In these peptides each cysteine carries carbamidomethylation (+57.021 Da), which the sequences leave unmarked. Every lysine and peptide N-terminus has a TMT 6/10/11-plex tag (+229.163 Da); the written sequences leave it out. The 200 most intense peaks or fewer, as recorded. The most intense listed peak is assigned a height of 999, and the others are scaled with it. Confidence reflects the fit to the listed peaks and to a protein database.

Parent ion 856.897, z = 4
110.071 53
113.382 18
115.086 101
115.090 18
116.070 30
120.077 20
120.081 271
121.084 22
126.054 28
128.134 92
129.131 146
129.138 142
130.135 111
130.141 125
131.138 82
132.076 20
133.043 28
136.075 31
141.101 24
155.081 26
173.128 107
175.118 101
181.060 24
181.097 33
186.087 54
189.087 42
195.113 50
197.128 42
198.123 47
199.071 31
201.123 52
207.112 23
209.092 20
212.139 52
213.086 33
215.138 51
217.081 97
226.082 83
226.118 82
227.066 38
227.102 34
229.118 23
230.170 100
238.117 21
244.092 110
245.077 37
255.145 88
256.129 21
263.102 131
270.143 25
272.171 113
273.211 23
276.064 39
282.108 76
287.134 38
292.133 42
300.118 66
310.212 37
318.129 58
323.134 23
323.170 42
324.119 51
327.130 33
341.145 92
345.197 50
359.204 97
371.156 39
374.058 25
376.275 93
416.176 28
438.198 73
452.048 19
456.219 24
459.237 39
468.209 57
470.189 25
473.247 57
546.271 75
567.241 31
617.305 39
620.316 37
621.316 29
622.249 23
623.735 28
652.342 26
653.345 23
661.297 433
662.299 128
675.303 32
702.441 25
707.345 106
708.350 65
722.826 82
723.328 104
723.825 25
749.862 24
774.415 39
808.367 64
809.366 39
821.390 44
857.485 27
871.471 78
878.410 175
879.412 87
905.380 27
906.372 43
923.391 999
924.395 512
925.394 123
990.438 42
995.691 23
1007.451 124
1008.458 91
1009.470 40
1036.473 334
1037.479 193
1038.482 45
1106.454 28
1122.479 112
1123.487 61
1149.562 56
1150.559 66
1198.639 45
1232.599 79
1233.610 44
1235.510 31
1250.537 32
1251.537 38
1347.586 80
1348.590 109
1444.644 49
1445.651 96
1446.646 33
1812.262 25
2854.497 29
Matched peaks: 120.08 Imm-F; 121.08 Imm-F isotope; 128.13 reporter; 129.13 reporter; 129.14 reporter; 130.14 reporter; 130.14 reporter; 131.14 reporter; 173.13 int(TV-CO); 175.12 y1; 186.09 int(AN); 189.09 int(SE-CO); 195.11 int(PP); 197.13 int(LT-H2O); 198.12 int(PQ-CO); 199.07 int(SE-H2O); 201.12 int(TV); 209.09 int(EP-H2O); 215.14 int(LT); 217.08 int(SE); 226.08 int(NE-H2O); 226.12 int(PQ); 227.07 int(DE-H2O); 227.10 int(EP); 229.12 int(DL); 230.17 intact tag; 244.09 int(NE); 245.08 int(DE); 255.15 y2-NH3; 263.10 int(DF); 272.17 y2; 287.13 int(TAN); 300.12 int(SET-H2O); 318.13 int(SET); 323.13 int(NEP-H2O); 323.17 int(PPQ); 341.15 int(NEP); 345.20 b1; 359.20 y3; 416.18 int(ETAN); 438.20 int(NEPP); 456.22 y4-NH3; 459.24 b2; 470.19 int(PQDE); 473.25 y4; 546.27 b3; 567.24 int(PPQDE); 620.32 y5; 621.32 y5 isotope; 661.30 b4; 662.30 b4 isotope; 707.35 y6; 708.35 y6 isotope; 722.83 y13^2+; 723.33 y13^2+ isotope; 723.83 y13^2+ 2nd isotope; 808.37 b5; 809.37 b5 isotope; 821.39 y7; 878.41 y8; 879.41 y8 isotope; 905.38 b6-H2O; 906.37 b6-NH3; 923.39 b6; 924.40 b6 isotope; 925.39 b6 2nd isotope; 1007.45 y9; 1008.46 y9 isotope; 1009.47 y9 2nd isotope; 1036.47 b7; 1037.48 b7 isotope; 1038.48 b7 2nd isotope; 1122.48 y10; 1123.49 y10 isotope; 1149.56 b8; 1150.56 b8 isotope; 1232.60 b9-H2O; 1233.61 b9-H2O isotope; 1250.54 y11; 1251.54 y11 isotope; 1347.59 y12; 1348.59 y12 isotope; 1444.64 y13
Plausible peptides:
1. DNSDFDLLTVSETANEPPQDEGNSFNSPR, 0.99
PTMs: only the fixed ones | Chemical formula: C141[13C]4H219N38[15N]O57 | Theoretical neutral mass: 3423.5542 Da | Bonds covered: 21 of 28 | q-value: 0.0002 | Protein's organism: Homo sapiens | Residues whose order the peaks leave open: T9-E16

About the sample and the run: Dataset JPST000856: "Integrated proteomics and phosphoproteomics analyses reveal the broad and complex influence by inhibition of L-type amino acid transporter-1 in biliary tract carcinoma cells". Species of origin: Homo sapiens. Recorded for this sample: strain: KKU-100; material: biliary tract cancer cells; extract: whole proteome. The proteins had been digested by trypsin. The peptides were measured on Q Exactive.